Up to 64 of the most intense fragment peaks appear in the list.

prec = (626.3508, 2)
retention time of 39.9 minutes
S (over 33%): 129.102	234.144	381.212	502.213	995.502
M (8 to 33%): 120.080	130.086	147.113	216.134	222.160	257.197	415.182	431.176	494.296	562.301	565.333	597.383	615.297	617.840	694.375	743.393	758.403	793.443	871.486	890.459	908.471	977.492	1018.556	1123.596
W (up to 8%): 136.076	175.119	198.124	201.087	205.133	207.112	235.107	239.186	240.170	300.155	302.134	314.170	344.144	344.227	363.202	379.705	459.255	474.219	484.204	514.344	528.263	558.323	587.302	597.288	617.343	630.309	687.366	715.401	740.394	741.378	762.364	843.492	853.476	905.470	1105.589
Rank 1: KKSDVEAIFSK
Match confidence: firm
Competing matches: n/a
Molecular formula: C56H94N14O18
Calculated mass: 1250.6871 Da
Intensity explained: 83%
Bond coverage: 10 of 10
Order not fixed by the main ion series: none
Peak identities:
m/z 147.113: y1+ +K
m/z 234.144: y2+ +S
m/z 381.212: y3+ +F
m/z 494.296: y4+ +I
m/z 565.333: y5+ +A
m/z 694.375: y6+ +E
m/z 793.443: y7+ +V
m/z 908.471: y8+ +D
m/z 995.502: y9+ +S
m/z 1123.596: y10+ +K
m/z 562.301: y10++
m/z 257.197: b2+ +KK
m/z 344.227: b3+ +S
m/z 459.255: b4+ +D
m/z 558.323: b5+ +V
m/z 687.366: b6+ +E
m/z 758.403: b7+ +A
m/z 379.705: b7++
m/z 871.486: b8+ +I
m/z 1018.556: b9+ +F
m/z 1105.589: b10+ +S
m/z 129.102: y1-H2O+
m/z 130.086: y1-NH3+
m/z 216.134: y2-H2O+
m/z 363.202: y3-H2O+
m/z 890.459: y8-H2O+
m/z 977.492: y9-H2O+
m/z 239.186: b2-H2O+
m/z 240.170: b2-NH3+
m/z 740.394: b7-H2O+
m/z 741.378: b7-NH3+
m/z 853.476: b8-H2O+
m/z 843.492: a8+
m/z 617.343: precursor-H2O++
m/z 617.840: precursor-NH3++
m/z 201.087: EA internal
m/z 207.112: FS-CO internal
m/z 235.107: FS internal
m/z 300.155: VEA internal
m/z 302.134: SDV internal
m/z 314.170: EAI internal
m/z 344.144: DVE internal
m/z 415.182: DVEA internal
m/z 431.176: SDVE internal
m/z 120.080: imm. F

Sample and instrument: Biological source: Homo sapiens. The sample: clinical group: histologically normal; time: fetal; material: liver; extract: basic reversed-phase peptide fractionation; method: basic reversed-phase fractionation, LTQ Orbitrap Elite; fraction: 18. Dissociation method: HCD.